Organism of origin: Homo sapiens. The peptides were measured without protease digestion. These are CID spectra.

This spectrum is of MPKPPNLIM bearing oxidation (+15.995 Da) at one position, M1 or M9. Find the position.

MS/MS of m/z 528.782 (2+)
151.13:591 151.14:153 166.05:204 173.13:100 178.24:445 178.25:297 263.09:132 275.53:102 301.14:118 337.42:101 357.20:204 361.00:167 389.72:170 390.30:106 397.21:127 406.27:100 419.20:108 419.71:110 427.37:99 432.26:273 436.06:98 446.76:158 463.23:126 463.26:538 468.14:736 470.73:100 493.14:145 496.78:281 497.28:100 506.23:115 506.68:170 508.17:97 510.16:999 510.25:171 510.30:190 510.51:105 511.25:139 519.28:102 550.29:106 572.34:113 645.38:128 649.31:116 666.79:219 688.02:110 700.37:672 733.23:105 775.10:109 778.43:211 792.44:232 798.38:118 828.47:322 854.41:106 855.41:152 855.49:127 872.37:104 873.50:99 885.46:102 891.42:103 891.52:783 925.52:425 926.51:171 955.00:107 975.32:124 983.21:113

The peptide is MPKPPNLIM[Oxidation], with the modification on M9. The ion evidence from y8 2+ at 463.26, y6 at 700.37 and b8 at 891.52 matches a modified M9 and not a modification on M1.

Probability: 0.99
Ion assignments:
166.05,y1
700.37,y6
828.47,y7
925.52,y8
463.26,y8 2+
357.20,b3
778.43,b7
389.72,b7 2+
891.52,b8
873.50,b8-H2O
496.78,prec-CH4SO 2+